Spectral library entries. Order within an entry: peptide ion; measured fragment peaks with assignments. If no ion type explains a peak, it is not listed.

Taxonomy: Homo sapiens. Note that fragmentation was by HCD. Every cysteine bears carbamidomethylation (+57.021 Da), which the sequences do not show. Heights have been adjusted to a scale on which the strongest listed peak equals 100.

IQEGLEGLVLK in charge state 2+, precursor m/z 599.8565
(84.045, 2) [immonium E-H2O]
(84.081, 1) [immonium K-NH3]
(86.097, 100) [immonium L/I]
(101.071, 3) [immonium Q]
(129.102, 4) [y1-H2O]
(130.087, 4) [y1-NH3]
(147.113, 7) [y1]
(171.113, 1) [int(GL)]
(214.156, 3) [a2]
(225.123, 10) [b2-NH3]
(242.150, 29) [b2]
(242.187, 2) [y2-H2O]
(258.107, 6) [int(QE)]
(260.197, 8) [y2]
(282.146, 1) [int(EGL-H2O)]
(300.155, 4) [int(EGL)]
(359.263, 6) [y3]
(371.193, 4) [b3]
(399.225, 2) [int(EGLV)]
(411.187, 4) [b4-NH3]
(529.369, 11) [y5]
(534.310, 17) [y10-H2O(2+)]
(640.401, 1) [y6-H2O]
(658.410, 11) [y6]
(710.334, 3) [b7-NH3]
(771.497, 3) [y7]
(828.518, 17) [y8]
(939.548, 4) [y9-H2O]
(957.563, 42) [y9]
(1068.597, 10) [y10-NH3]
(1085.614, 4) [y10]
Probability correct: 99%

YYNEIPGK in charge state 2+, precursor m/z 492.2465
(129.103, 11) [y1-H2O]
(130.087, 4) [y1-NH3]
(136.076, 96) [immonium Y]
(147.113, 9) [y1]
(155.082, 1) [int(PG)]
(186.124, 1) [y2-H2O]
(204.135, 10) [y2]
(216.099, 1) [int(NE-CO)]
(226.082, 2) [int(NE-H2O)]
(244.093, 12) [int(NE)]
(278.114, 2) [int(YN)]
(283.177, 6) [y3-H2O]
(299.139, 61) [a2]
(301.187, 100) [y3]
(327.134, 6) [b2]
(357.177, 8) [int(NEI)]
(407.155, 6) [int(YNE)]
(414.271, 7) [y4]
(441.177, 2) [b3]
(525.305, 2) [y5-H2O]
(543.316, 3) [y5]
(570.220, 3) [b4]
(640.337, 3) [y6-NH3]
(657.358, 25) [y6]
(820.420, 12) [y7]
Probability correct: 99%